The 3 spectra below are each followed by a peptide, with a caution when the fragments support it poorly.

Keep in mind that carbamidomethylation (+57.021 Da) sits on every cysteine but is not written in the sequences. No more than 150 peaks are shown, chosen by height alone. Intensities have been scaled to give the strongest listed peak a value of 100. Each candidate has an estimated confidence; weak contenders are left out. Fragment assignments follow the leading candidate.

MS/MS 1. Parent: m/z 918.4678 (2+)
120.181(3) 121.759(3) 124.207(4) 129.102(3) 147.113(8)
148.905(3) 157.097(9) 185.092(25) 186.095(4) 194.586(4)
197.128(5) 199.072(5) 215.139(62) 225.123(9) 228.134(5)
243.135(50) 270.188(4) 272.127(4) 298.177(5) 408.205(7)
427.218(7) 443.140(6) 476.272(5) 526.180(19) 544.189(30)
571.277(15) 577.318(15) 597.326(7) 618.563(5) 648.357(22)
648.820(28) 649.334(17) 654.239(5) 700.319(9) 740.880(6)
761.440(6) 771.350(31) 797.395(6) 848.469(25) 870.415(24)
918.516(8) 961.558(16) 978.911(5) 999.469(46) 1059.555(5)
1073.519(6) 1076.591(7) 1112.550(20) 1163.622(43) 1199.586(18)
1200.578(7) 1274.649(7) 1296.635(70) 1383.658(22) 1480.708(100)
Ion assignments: 147.113 is y1 | 408.205 is y4 | 571.277 is y5 | 700.319 is y6 | 771.350 is y7 | 870.415 is y8 | 999.469 is y9 | 1112.550 is y10 | 1199.586 is y11 | 1296.635 is y12 | 648.820 is y12^2+ | 1383.658 is y13 | 1480.708 is y14 | 797.395 is y15^2+ | 243.135 is b2 | 129.102 is y1-H2O | 225.123 is b2-H2O | 215.139 is a2 | 157.097 is PS-CO internal | 185.092 is PS internal | 298.177 is LPS internal | 427.218 is PSIE internal | 597.326 is PSIEVA internal | 186.095 is PS internal iso1
Proposed sequence: EILPSPSIEVAEYSSSK 99%
PTMs: none | Bonds covered: 13 of 16

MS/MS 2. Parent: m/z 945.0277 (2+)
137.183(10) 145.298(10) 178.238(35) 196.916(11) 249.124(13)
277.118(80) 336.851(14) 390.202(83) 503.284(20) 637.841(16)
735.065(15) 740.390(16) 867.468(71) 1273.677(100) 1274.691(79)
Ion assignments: 1273.677 is y11 | 277.118 is b2 | 390.202 is b3 | 503.284 is b4 | 249.124 is a2 | 1274.691 is y11 iso1
Proposed sequence: EFILIPPTDLPFVPYK 90%
PTMs: none | Bonds covered: 4 of 15 | Protein match: Uncharacterized protein LOC113494218 (LOC113494218, A0A7E5VIW9)

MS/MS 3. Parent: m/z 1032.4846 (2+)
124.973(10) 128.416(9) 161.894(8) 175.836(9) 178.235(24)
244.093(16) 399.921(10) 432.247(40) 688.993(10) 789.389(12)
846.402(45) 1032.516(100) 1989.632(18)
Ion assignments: 432.247 is y4 | 789.389 is y7 | 846.402 is y8 | 244.093 is b2
Proposed sequence: QDVPSQTTDFVGPMEPTSK 60%

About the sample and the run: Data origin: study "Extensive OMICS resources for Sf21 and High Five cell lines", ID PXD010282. Species listed for the study: Spodoptera frugiperda and Trichoplusia ni. Peptides were generated by digestion with trypsin. Processing: isotope clusters collapsed and converted to charge 1; other peaks left as measured.